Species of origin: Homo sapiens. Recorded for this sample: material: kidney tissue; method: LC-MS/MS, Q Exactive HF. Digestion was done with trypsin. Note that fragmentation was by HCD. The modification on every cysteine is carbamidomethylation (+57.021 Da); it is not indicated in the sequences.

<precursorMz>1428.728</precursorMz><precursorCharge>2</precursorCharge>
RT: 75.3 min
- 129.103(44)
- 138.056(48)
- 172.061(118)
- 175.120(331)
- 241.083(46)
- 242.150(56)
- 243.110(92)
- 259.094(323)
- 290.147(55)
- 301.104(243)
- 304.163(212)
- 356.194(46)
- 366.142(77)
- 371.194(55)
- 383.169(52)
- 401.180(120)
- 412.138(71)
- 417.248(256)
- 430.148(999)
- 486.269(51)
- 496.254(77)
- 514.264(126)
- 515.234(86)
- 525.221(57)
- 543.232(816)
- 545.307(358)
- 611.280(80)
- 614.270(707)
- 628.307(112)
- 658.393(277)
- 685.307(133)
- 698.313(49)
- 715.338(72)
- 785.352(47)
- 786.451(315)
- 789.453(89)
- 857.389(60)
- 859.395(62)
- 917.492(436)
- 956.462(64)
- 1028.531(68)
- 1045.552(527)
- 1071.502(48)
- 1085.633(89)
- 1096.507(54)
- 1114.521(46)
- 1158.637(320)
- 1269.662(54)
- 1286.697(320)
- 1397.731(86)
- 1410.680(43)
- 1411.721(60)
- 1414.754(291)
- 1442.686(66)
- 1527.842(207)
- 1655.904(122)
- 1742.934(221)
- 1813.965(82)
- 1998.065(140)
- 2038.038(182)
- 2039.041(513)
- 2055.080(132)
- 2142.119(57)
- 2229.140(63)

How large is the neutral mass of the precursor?
Using (m/z − 1.00728) × 2, the mass is 2855.441 Da.

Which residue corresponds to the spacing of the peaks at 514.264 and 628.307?
With a residue mass of 114.043, asparagine (N) matches the gap of 114.043.

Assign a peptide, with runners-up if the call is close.
- SAGGQLNSSGPSASQLQQLQMQLQLER, probability 0.99

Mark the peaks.
y1 175.120, internal QL 242.150, internal GGQ 243.110, y2 304.163, internal QLN 356.194, internal QLE 371.194, b5-H2O 383.169, b5 401.180, y3 417.248, a6 486.269, b6-H2O 496.254, b6 514.264, y4 545.307, b7-NH3 611.280, b7 628.307, y5 658.393, b8-NH3 698.313, b8 715.338, b9-NH3 785.352, y6 786.451, b10 859.395, y7 917.492, y8-NH3 1028.531, y8 1045.552, b13-H2O 1096.507, b13 1114.521, y9 1158.637, y10-NH3 1269.662, y10 1286.697, y11-NH3 1397.731, y11 1414.754, b16 1442.686, y12 1527.842, y13 1655.904, y14 1742.934, y15 1813.965, y17 1998.065, y18-NH3 2038.038, y18 2055.080, y19 2142.119, y20 2229.140